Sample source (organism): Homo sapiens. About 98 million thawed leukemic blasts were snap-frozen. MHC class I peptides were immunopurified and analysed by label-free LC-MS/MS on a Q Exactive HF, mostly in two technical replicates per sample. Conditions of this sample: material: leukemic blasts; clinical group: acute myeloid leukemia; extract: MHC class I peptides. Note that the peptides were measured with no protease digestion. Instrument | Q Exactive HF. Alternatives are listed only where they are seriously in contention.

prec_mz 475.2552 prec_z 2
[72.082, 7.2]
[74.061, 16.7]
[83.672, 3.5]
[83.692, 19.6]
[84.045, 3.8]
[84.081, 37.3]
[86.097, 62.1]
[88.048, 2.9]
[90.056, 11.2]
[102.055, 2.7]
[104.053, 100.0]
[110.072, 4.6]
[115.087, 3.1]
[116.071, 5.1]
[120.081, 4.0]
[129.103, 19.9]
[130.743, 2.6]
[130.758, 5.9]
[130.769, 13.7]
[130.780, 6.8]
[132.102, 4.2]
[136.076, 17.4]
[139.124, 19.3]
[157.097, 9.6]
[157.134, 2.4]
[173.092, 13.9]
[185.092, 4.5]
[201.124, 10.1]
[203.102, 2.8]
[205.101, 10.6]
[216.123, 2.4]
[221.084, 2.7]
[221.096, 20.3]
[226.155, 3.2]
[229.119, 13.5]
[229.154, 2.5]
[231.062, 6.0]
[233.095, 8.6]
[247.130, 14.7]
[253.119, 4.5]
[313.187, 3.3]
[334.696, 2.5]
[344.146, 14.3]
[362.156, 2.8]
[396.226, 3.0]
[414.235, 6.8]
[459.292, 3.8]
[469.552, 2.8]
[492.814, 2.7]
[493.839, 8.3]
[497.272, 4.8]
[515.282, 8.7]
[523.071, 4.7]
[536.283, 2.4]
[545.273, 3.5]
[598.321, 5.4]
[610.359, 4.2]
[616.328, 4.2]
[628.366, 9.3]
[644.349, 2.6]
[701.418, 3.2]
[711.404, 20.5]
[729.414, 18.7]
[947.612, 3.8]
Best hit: SPKTTITMA [firm]
Modifications: none
Theoretical neutral mass: 948.4950 Da
Intensity explained: 57%
Backbone bonds with an ion: 7 of 8
Organism: Homo sapiens
Observed mass: 948.496 Da
Annotation:
- 104.053: immonium M
- 86.097: immonium L/I
- 84.081: immonium K-17
- 711.404: b7-18
- 221.096: y2
- 729.414: b7
- 74.061: immonium T
- 90.056: y1
- 205.101: internal-TM-28
- 157.097: a2
- 628.366: b6
- 515.282: b5
- 233.095: internal-TM
- 414.235: b4
- 497.272: b5-18
- 185.092: b2
- 610.359: b6-18
- 313.187: b3
- 701.418: a7
- 226.155: internal-PK
- 396.226: b4-18
- 203.102: internal-TT